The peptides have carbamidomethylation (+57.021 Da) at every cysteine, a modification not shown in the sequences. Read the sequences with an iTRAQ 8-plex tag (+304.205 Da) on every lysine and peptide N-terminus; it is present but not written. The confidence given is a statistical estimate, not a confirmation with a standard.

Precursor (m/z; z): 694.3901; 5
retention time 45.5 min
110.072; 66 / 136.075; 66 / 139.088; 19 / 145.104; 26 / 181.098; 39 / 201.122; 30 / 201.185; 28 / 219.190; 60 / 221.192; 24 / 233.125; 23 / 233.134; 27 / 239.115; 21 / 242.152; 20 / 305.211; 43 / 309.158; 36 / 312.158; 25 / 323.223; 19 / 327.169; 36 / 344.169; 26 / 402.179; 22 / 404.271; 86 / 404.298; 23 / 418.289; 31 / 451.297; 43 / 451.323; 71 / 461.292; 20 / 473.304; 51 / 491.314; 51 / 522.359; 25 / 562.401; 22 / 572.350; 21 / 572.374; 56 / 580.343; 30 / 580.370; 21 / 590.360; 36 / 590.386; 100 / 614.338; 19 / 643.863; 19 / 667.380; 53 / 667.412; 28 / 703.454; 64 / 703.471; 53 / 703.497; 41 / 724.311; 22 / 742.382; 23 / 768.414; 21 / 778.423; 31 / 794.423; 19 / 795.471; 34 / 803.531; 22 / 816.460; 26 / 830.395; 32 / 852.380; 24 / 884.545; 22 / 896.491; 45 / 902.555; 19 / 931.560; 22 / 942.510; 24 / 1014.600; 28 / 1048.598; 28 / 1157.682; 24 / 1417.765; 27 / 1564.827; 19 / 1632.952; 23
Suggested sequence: VSVIVETVYTHVLQPYPTQITQSEK
Probability correct: 90%
Runners-up: nothing close
Elemental formula: C144[13C]14H255N37[15N]2O47
Precursor mass error: -0.9 ppm
Bonds covered: 9 of 24
From protein: Dolichyl-diphosphooligosaccharide--protein glycosyltransferase subunit 1 (RPN1, A0ABI7X044)
Order not shown by the fragments: V1-S2, V5-E6, T7-V12, L13-I20, T21-Q22
Ions assigned: y1 = 451.32; y2 = 580.37; y3 = 667.38; y5 = 896.49; b2 = 491.31; b3 = 590.39; b4 = 703.47; b6 = 931.56; b12²⁺ = 816.46; y4-NH3 = 778.42; b2-H2O = 473.30; b3-H2O = 572.37; b7-H2O = 1014.60; int. PTQ-H2O = 309.16; int. PTQ = 327.17; int. YTH = 402.18; imm H = 110.07; imm Y = 136.08; cleaved tag = 305.21

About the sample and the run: This one is from Felis catus. Conditions of this sample: time: 7 days post-infection. The sample was digested using trypsin. Measured on TripleTOF 5600.